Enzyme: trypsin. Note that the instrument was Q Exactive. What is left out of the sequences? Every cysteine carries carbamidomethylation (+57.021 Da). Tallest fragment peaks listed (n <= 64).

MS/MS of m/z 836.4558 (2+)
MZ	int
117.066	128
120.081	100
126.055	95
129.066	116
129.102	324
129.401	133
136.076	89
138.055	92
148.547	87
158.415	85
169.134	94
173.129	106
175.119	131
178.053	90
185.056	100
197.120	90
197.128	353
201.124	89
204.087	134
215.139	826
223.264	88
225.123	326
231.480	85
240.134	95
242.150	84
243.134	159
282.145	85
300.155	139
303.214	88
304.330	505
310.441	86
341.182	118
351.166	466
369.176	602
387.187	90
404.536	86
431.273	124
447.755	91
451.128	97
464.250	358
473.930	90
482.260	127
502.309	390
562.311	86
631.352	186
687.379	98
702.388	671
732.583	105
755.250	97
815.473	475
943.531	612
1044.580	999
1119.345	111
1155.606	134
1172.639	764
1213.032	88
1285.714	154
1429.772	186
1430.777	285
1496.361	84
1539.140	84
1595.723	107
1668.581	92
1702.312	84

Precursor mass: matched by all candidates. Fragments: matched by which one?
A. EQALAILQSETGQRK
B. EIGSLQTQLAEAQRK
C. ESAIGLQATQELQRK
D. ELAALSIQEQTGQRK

Choice B (EIGSLQTQLAEAQRK). Ion matches (b and y): 2 for A, 14 for B, 2 for C and 4 for D.

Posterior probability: 0.99
Fragment assignments:
ion	m/z
y9	1044.580
a2	215.139
y10	1172.639
y6	702.388
y8	943.531
b4-H2O	369.176
y7	815.473
y4	502.309
b2-H2O	225.123
y1-H2O	129.102
y13 iso1	1430.777
y13	1429.772
y5	631.352
b2	243.134
y11	1285.714
b3	300.155
y10-NH3	1155.606
b5-H2O	482.260
y3	431.273
int(SL-CO)	173.129
b4	387.187
int(SL)	201.124
y2	303.214
b3-H2O	282.145
int(LQ)	242.150